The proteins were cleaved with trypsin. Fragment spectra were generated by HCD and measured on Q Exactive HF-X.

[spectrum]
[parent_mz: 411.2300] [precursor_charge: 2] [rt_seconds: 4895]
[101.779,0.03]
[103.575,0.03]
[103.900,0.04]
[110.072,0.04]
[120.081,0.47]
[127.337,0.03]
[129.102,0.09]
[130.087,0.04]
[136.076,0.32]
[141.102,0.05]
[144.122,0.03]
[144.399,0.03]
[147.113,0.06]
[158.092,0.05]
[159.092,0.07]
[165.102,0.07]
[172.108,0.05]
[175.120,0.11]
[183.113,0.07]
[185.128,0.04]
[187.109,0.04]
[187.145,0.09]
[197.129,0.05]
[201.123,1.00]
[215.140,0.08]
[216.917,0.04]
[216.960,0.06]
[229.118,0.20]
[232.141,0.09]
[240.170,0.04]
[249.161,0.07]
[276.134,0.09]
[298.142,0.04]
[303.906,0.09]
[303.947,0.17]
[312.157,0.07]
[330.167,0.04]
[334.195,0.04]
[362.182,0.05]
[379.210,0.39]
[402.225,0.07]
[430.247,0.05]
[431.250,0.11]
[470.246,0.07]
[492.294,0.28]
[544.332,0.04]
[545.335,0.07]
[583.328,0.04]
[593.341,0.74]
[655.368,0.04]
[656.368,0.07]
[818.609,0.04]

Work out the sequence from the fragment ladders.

A neutral mass of 820.445 Da follows from the precursor at m/z 411.2300 with charge 2+.

y series, C-terminal end first, starting from the mass of water plus a proton (19.018):
y1 175.120: +156.102 = R
y2 232.141: +57.021 = G
y3 379.210: +147.069 = F
y4 492.294: +113.084 = L/I
y5 593.341: +101.047 = T
From the final y ion to the whole peptide (MH+): 228.11 = perhaps D + L/I, or E + V, or M + P (order unknown)

b ions: N-terminus first, starting mass one proton (1.007):
b2 229.118: +228.111 = perhaps D + L/I, or E + V, or M + P (order unknown)
b3 330.167: +101.049 = T

The steps fix {228.111}TLFGR, where a mass stands for residues that they leave open. Any L could be I.

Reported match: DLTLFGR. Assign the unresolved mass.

Gap 228.111 -> DL (228.111)
Whole peptide: calculated 820.444 Da, measured 820.445.

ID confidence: very high
Peak annotations: y1+ = 175.12 | y2+ = 232.14 | y3+ = 379.21 | y4+ = 492.29 | y5+ = 593.34 | b2+ = 229.12 | b3+ = 330.17 | y1-NH3+ = 158.09 | y3-NH3+ = 362.18 | b3-H2O+ = 312.16 | a2+ = 201.12 | prec-H2O++ = 402.23 | int(LT-CO) = 187.15 | int(LT-H2O) = 197.13 | int(LT) = 215.14 | imm(F) = 120.08